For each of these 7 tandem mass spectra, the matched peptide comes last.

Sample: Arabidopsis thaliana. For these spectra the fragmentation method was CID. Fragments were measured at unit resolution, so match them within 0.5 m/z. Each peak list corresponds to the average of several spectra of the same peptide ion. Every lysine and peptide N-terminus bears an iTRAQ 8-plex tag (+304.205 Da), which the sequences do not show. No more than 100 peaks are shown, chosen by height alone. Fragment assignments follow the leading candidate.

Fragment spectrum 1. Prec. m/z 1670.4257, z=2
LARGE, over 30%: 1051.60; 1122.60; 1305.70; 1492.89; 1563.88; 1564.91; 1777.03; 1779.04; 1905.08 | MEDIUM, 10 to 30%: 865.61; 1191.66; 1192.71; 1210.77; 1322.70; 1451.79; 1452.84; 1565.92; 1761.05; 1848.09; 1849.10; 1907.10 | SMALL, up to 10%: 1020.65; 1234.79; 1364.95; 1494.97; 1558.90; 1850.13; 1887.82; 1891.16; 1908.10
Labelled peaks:
- 1364.95: y_9
- 1451.79: y_10
- 1777.03: y_13
- 1848.09: y_14
- 1905.08: y_15
- 865.61: b_6
- 1051.60: b_8
- 1122.60: b_9
- 1322.70: b_11
- 1492.89: b_13
- 1563.88: b_14
- 1191.66: b_10-H2O
- 1192.71: b_10-H2O iso1
- 1452.84: y_10 iso1
- 1564.91: b_14 iso1
- 1849.10: y_14 iso1
Peptide: GVSFAVADASILGAPVESMTLNQQVVK
Confidence: 0.90

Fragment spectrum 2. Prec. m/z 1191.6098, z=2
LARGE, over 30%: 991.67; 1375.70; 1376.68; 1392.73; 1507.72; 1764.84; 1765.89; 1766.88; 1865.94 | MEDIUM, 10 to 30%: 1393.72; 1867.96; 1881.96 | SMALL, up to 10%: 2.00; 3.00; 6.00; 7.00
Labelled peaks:
- 1392.73: y_13
- 1507.72: y_14
- 1764.84: y_17
- 1865.94: y_18
- 1765.89: b_15
- 1375.70: y_13-NH3
- 1376.68: y_13-NH3 iso1
- 1393.72: y_13 iso1
- 1766.88: b_15 iso1
Peptide: LVTGTVDQSGGMLSDDVVER
Confidence: 0.90

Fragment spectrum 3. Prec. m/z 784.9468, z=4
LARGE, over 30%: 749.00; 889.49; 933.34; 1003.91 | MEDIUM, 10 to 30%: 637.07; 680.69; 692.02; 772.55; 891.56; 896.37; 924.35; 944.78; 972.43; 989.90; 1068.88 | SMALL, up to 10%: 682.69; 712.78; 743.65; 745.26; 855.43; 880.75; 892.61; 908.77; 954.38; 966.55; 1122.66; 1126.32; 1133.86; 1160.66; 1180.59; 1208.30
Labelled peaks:
- 889.49: y_12 2+
- 933.34: y_13 2+
- 989.90: y_14 2+
- 1068.88: y_16 2+
- 712.78: y_16 3+
- 1126.32: y_17 2+
- 772.55: b_5
- 637.07: b_10 2+
- 680.69: b_11 2+
- 1003.91: b_17 2+
- 1133.86: b_19 2+
- 880.75: y_12-H2O 2+
Peptide: LSPGLNDTGISGIILLHPYFWSK
Confidence: 0.90

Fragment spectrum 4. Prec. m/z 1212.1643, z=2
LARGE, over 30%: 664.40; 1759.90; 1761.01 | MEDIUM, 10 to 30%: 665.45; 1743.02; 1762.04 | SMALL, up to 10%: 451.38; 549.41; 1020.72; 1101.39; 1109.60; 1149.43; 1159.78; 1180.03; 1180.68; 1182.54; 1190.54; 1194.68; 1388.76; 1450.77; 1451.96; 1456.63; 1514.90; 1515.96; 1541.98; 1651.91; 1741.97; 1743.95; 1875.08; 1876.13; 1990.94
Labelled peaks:
- 451.38: y_1
- 1450.77: y_10
- 1759.90: y_13
- 1875.08: y_14
- 549.41: b_2
- 664.40: b_3
- 1514.90: b_11
- 1651.91: b_12
- 1020.72: y_6-NH3
- 1741.97: y_13-H2O
- 1743.02: y_13-NH3
- 665.45: b_3 iso1
- 1451.96: y_10 iso1
- 1515.96: b_11 iso1
- 1743.95: y_13-NH3 iso1
- 1761.01: y_13 iso1
- 1876.13: y_14 iso1
Peptide: MIDPLVNDLAQHYTGK
Confidence: 0.90

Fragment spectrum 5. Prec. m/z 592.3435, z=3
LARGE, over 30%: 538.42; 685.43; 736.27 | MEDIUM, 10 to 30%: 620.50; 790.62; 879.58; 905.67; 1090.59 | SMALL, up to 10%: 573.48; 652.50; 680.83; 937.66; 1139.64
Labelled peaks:
- 538.42: y_2
- 685.43: y_3
- 790.62: b_5
- 905.67: b_6
- 1090.59: b_8
- 1139.64: y_8-H2O
Peptide: ITVTADGQFSK
Confidence: 0.90

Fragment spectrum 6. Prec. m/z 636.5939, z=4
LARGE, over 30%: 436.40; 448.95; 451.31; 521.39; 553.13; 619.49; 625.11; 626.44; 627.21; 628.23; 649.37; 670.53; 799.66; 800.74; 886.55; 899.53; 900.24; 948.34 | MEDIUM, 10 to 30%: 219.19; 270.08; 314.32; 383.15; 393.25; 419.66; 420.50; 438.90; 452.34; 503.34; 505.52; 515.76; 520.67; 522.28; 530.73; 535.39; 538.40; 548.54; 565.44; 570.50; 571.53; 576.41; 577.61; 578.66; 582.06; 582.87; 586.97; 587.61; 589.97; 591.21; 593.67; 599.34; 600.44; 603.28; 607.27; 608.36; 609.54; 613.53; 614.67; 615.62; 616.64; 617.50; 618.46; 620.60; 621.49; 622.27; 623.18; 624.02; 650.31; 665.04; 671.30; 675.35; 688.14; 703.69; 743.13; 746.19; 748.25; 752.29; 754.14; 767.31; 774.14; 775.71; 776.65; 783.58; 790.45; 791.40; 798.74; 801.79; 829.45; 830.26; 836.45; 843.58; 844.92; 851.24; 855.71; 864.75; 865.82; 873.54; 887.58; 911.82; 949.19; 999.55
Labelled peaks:
- 393.25: y_3
- 521.39: y_4
- 799.66: y_6
- 886.55: y_7
- 999.55: y_8
- 851.24: y_12 2+
- 899.53: y_13 2+
- 948.34: y_14 2+
- 670.53: y_15 3+
- 436.40: b_1
- 535.39: b_2
- 649.37: b_3
- 843.58: b_5
- 503.34: y_4-H2O
- 621.49: a_3
- 522.28: y_4 iso1
- 650.31: b_3 iso1
- 800.74: y_6 iso1
- 887.58: y_7 iso1
Peptide: MVNPPKPGDISYDQFAR
Confidence: 0.99

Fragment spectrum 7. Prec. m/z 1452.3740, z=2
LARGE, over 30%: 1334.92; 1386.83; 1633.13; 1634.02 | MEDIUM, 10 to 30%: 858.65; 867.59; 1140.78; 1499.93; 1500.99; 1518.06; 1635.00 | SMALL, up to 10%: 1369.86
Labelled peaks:
- 867.59: y_5
- 1140.78: y_8
- 1386.83: y_10
- 1499.93: y_11
- 858.65: b_5
- 1518.06: b_8
- 1633.13: b_9
- 1369.86: y_10-NH3
- 1634.02: b_9 iso1
Peptide: ILIDVNKIDMATTVLGFK
Confidence: 0.90